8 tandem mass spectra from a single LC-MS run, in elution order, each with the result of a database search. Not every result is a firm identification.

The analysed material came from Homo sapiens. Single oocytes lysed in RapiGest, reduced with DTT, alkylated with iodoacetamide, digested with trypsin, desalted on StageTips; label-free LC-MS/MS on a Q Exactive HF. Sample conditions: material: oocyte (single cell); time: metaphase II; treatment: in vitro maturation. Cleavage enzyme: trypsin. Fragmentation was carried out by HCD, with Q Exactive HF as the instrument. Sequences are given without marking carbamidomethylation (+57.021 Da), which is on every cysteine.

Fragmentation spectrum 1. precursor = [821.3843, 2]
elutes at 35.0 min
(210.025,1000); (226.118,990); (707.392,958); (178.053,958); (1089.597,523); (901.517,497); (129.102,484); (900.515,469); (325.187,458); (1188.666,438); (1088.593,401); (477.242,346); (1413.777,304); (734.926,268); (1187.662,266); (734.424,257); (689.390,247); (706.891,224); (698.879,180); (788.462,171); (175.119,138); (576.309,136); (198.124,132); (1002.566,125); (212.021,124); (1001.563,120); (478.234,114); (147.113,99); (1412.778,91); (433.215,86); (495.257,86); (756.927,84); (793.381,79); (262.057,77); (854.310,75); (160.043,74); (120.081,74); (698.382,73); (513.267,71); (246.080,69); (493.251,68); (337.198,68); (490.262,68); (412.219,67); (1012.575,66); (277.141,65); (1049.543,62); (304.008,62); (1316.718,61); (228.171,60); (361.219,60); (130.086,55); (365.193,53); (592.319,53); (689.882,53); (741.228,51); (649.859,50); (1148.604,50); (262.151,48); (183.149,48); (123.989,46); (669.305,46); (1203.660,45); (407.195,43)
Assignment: KSDIDEIVLVGGSTR, carrying an iron(III) ion in place of three protons (+52.911 Da) at an undetermined site
Posterior probability: 0.40
Assignments: y1 (175.119) | y5 (477.242) | y6 (576.309) | y7 (689.390) | y8 (788.462) | b6 (741.228) | b7 (854.310) | y10-H2O (1012.575) | b2-H2O (198.124)

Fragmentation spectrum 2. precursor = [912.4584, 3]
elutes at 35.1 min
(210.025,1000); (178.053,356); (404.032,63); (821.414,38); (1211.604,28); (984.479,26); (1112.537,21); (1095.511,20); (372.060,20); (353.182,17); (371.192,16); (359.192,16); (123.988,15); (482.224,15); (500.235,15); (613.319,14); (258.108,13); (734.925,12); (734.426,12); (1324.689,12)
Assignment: QLELENLQASYEDLKAQSQEEIR as its M+1 isotope
Posterior probability: 0.45
Assignments: b3 (371.192) | b5 (613.319) | b3-H2O (353.182)

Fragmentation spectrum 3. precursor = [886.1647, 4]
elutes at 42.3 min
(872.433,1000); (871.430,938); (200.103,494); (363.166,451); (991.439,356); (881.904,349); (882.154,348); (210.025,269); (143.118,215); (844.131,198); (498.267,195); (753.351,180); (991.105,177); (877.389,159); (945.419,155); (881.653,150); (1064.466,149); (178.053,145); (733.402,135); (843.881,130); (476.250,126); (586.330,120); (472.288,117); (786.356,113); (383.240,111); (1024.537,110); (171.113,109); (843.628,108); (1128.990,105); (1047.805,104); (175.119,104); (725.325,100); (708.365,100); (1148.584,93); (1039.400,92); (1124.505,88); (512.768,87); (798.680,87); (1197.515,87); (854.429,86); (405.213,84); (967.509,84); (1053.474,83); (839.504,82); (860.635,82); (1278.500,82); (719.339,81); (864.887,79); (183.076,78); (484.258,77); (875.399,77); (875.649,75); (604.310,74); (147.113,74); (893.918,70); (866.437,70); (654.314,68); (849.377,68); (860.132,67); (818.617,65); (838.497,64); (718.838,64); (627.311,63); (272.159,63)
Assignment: GLTEGLHGFHVHEFGDNTAGCTSAGPHFNPLSR with a sodium ion in place of a proton (+21.982 Da); the site is not settled
Posterior probability: 0.90
Assignments: y1 (175.119) | y4 (472.288) | y5 (586.330) | y6 (733.402) | y8 (967.509) | y8++ (484.258) | y9 (1024.537) | y9++ (512.768) | y17++ (893.918) | y20++ (1064.466) | y21++ (1128.990) | y22++ (1197.515) | y22+++ (798.680) | y24+++ (877.389) | y26+++ (945.419) | y27+++ (991.105) | y29+++ (1047.805) | y31+++ (1124.505) | y31++++ (843.628) | b2 (171.113) | b3 (272.159) | b7 (708.365) | b11 (1148.584) | a2 (143.118) | parent-H2O++++ (881.653) | parent-NH3++++ (881.904) | y31++++ 13C (843.881) | y31++++ 13C2 (844.131) | parent-NH3++++ 13C (882.154) | y27+++ 13C (991.439)

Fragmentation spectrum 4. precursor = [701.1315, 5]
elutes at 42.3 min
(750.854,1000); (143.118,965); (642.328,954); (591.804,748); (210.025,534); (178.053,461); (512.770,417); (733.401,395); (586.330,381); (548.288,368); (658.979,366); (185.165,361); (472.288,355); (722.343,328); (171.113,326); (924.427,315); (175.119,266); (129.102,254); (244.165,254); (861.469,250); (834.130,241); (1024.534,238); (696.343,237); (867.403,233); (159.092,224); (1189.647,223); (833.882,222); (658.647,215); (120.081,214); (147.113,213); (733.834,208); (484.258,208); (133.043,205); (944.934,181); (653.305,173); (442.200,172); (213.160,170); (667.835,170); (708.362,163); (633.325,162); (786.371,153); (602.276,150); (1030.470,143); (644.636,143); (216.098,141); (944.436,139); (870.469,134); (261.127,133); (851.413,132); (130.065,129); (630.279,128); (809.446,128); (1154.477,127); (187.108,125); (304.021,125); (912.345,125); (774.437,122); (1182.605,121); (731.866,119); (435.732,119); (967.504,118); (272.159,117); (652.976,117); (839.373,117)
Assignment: GLTEGLHGFHVHEFGDNT(-h2o)AGCTSAGPHFNPLSR
Posterior probability: 0.85
Assignments: y1 (175.119) | y4 (472.288) | y5 (586.330) | y6 (733.401) | y7++ (435.732) | y8 (967.504) | y8++ (484.258) | y9 (1024.534) | y9++ (512.770) | y10++ (548.288) | y11 (1182.605) | y11++ (591.804) | y12++ (642.328) | y13++ (722.343) | y14++ (750.854) | y15++ (786.371) | b2 (171.113) | b3 (272.159) | b7 (708.362) | b16++ (867.403) | b17++ (924.427) | y12-H2O++ (633.325) | a2 (143.118) | a3 (244.165) | int(SAG) (216.098) | F immonium (120.081) | C(cam) immonium (133.043)

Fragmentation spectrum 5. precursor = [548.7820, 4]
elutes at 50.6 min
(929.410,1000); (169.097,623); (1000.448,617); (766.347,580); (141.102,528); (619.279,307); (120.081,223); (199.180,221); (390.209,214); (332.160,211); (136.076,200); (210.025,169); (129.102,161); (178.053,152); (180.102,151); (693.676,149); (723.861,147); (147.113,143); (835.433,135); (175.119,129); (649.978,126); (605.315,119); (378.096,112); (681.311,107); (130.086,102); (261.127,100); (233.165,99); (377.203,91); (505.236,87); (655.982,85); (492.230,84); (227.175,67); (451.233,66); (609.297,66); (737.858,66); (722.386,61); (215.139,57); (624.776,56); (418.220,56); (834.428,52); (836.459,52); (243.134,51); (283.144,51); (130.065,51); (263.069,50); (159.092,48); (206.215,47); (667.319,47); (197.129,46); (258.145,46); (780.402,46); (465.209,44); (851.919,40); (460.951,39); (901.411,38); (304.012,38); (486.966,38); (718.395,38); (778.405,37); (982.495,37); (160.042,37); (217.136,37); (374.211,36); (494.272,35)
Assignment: LLEEIEEKNPQLIIDTEK with a calcium ion in place of two protons (+37.947 Da); the site is not settled
Posterior probability: 0.40
Assignments: y1 (147.113) | y3 (377.203) | y4 (492.230) | y5 (605.315) | y6 (718.395) | y16+++ (655.982) | y17+++ (693.676) | b2 (227.175) | b11++ (681.311) | b12++ (737.858) | y1-H2O (129.102) | y1-NH3 (130.086) | y2-H2O (258.145) | y3-H2O++ (180.102) | a2 (199.180)

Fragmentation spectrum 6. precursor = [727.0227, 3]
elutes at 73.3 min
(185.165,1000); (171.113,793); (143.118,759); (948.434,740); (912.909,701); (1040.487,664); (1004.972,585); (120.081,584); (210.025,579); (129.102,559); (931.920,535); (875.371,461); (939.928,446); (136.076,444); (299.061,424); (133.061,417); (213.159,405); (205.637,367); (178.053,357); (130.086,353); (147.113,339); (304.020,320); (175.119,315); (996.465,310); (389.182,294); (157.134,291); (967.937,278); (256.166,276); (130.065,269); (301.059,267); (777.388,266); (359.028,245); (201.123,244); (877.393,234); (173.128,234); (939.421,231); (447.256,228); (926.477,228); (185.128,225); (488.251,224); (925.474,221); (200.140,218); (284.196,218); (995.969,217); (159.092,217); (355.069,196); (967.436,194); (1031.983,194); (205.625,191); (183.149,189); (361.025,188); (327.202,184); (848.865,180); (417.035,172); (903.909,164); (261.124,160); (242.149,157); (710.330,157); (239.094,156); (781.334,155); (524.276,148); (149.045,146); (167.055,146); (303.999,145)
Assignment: VAIAALEVLEEENLAENADK plus a potassium ion in place of a proton (+37.956 Da), site not determined
Posterior probability: 0.25
Assignments: y1 (147.113) | y15++ (877.393) | y16++ (912.909) | y17++ (948.434) | y18++ (1004.972) | y19++ (1040.487) | b2 (171.113) | b3 (284.196) | y1-H2O (129.102) | y1-NH3 (130.086) | y16-H2O++ (903.909) | y17-H2O++ (939.421) | y17-NH3++ (939.928) | y18-H2O++ (995.969) | y18-NH3++ (996.465) | y19-NH3++ (1031.983) | a2 (143.118) | int(AIA) (256.166) | int(AIAA) (327.202)

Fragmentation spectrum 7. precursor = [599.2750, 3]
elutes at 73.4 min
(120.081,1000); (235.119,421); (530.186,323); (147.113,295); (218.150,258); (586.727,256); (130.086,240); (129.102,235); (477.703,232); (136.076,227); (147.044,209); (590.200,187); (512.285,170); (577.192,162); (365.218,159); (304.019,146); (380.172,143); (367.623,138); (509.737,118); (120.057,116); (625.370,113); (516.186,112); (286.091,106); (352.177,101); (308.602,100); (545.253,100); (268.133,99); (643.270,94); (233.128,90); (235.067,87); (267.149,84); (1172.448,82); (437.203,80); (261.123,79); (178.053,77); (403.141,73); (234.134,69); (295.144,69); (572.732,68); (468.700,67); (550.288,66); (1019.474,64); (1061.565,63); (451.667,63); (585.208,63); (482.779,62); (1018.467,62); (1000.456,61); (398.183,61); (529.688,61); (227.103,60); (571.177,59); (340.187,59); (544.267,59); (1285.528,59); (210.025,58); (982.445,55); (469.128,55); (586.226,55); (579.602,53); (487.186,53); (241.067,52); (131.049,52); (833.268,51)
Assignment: HPYFYAPELLFFAK with an iron(III) ion in place of three protons (+52.911 Da) (unlocalised)
Posterior probability: 0.90
Assignments: y1 (147.113) | y2 (218.150) | y3 (365.218) | y4 (512.285) | y5 (625.370) | b2 (235.119) | b3 (398.183) | b4 (545.253) | b8++ (529.688) | b9++ (586.226) | y1-H2O (129.102) | y1-NH3 (130.086) | b3-H2O (380.172) | int(PY-CO) (233.128) | int(PY) (261.123) | int(FF-CO) (267.149) | int(FF) (295.144) | F immonium (120.081) | Y immonium (136.076)

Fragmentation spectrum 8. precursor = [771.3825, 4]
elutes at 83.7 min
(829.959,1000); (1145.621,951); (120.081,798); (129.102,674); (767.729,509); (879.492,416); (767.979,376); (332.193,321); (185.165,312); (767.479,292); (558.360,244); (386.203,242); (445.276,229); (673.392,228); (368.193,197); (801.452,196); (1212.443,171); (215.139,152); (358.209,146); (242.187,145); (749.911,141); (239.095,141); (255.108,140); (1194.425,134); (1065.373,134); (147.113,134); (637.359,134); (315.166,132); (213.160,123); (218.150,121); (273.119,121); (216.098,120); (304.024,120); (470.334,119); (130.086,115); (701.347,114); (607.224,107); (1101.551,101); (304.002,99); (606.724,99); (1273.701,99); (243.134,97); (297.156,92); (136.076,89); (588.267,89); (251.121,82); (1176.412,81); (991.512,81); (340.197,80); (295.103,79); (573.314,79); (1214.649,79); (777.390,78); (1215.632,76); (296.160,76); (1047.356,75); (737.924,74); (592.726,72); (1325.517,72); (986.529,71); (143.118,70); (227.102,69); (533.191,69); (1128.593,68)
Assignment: ELASQPDVDGFLVGGASLKPEFVDIINAK with an iron(III) ion in place of three protons (+52.911 Da) (unlocalised)
Posterior probability: 0.90
Assignments: y1 (147.113) | y2 (218.150) | y3 (332.193) | y4 (445.276) | y5 (558.360) | y6 (673.392) | y10 (1145.621) | y10++ (573.314) | y11++ (637.359) | y15++ (801.452) | y16++ (829.959) | y17++ (879.492) | b2 (243.134) | b10 (1065.373) | b11 (1212.443) | b12 (1325.517) | y1-H2O (129.102) | y1-NH3 (130.086) | y3-NH3 (315.166) | y10-NH3 (1128.593) | b3-H2O (296.160) | b10-H2O (1047.356) | b11-H2O (1194.425) | a2 (215.139) | int(LV-CO) (185.165) | int(LV) (213.160) | int(SQ) (216.098) | int(PE) (227.102) | int(LK) (242.187) | int(GGAS) (273.119) | int(PEFVD) (588.267) | int(PEFVDI) (701.347) | F immonium (120.081)